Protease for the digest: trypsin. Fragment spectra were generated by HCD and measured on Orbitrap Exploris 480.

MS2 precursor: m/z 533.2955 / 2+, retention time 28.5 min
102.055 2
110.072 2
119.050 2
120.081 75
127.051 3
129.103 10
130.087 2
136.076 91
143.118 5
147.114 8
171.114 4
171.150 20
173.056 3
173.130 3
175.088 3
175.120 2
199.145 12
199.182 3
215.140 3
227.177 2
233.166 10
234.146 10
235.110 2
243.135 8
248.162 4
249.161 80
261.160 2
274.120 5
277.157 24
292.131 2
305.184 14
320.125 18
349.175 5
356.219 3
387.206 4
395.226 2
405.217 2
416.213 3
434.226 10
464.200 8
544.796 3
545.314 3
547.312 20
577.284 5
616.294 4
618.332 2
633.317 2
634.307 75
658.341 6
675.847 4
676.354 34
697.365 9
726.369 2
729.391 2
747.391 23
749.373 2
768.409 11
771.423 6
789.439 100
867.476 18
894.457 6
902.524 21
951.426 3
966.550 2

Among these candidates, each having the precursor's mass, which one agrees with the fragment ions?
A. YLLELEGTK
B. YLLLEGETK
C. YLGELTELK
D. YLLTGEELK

Choice A (YLLELEGTK). b and y ions matched: 10 for A, 8 for B, 5 for C and 6 for D.

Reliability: 99%
Annotated peaks: {"789.439": "y7", "136.076": "imm(Y)", "249.161": "a2", "676.354": "y6", "277.157": "b2", "902.524": "y8", "547.312": "y5", "305.184": "y3", "434.226": "y4", "129.103": "y1-H2O", "147.114": "y1", "243.135": "internal LE", "658.341": "y6-H2O", "771.423": "y7-H2O", "248.162": "y2", "356.219": "internal LLE", "416.213": "y4-H2O", "199.182": "internal LL-CO", "215.140": "internal LE-CO", "102.055": "imm(E)", "130.087": "y1-NH3", "227.177": "internal LL", "395.226": "y7++"}
Probably co-isolated: GDFLGLDDSK [z=2] - b2 173.056, y2 234.146, b3 320.125, y3 349.175, y4 464.200, y5 577.284, y6 634.307, y7 747.391, y8 894.457